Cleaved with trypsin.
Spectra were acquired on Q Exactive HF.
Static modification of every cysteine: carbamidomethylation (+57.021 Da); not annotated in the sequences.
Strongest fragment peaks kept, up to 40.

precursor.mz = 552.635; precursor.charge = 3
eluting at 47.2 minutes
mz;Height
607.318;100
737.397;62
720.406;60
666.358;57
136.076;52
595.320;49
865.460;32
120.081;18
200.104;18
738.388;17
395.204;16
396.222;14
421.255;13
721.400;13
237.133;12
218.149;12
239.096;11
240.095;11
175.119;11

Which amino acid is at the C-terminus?
Residue: arginine (R).

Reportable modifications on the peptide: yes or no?
Modifications to report: none.

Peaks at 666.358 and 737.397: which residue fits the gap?
They sit 71.039 apart, and that matches alanine (A) (residue mass 71.037).

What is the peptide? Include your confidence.
HVLAADIAQAASLGYR
Match probability: 99%

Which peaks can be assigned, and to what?
136.076 [Imm-Y]; 175.119 [y(1)]; 200.104 [int. AQ]; 237.133 [b(2)]; 395.204 [y(3)]; 396.222 [b(8) 2+]; 421.255 [b(4)]; 595.320 [y(5)]; 607.318 [b(6)]; 666.358 [y(6)]; 720.406 [b(7)]; 737.397 [y(7)]; 865.460 [y(8)]